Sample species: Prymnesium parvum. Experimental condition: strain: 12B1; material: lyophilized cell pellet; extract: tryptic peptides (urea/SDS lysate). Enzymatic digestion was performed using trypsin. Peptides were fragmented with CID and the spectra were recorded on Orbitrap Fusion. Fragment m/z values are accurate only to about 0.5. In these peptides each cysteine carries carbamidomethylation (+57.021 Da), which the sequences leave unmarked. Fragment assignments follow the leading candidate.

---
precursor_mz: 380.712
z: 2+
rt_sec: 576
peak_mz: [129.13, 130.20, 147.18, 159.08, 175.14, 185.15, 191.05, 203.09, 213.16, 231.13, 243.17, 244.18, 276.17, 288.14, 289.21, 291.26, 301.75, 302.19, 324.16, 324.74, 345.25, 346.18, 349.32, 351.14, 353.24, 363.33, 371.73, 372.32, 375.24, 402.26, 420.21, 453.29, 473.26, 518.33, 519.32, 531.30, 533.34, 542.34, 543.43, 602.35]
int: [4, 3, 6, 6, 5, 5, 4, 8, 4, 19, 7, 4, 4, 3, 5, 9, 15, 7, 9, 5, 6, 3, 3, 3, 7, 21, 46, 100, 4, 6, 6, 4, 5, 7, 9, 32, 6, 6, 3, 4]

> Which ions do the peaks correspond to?
147.18 y1; 473.26 y4; 602.35 y5; 301.75 y5²⁺; 159.08 b2; 288.14 b3; 129.13 y1-H2O; 371.73 precursor-H2O²⁺

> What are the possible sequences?
TGETPKK, probability 85%